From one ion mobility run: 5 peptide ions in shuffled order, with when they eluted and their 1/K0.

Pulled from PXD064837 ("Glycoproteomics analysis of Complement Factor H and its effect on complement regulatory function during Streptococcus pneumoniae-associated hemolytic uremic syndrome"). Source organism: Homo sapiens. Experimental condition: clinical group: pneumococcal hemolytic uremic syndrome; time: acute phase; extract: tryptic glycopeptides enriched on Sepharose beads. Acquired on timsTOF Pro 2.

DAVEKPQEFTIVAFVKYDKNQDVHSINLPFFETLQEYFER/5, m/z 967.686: 22.4 min, 1/K0 1.116
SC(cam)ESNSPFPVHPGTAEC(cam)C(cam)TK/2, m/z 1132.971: 9.4 min, 1/K0 1.145
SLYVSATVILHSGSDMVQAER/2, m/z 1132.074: 16.1 min, 1/K0 1.298
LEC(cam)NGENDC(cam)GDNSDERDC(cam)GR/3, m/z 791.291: 4.2 min, 1/K0 0.887
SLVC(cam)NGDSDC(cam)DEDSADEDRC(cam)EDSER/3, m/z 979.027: 6.3 min, 1/K0 0.941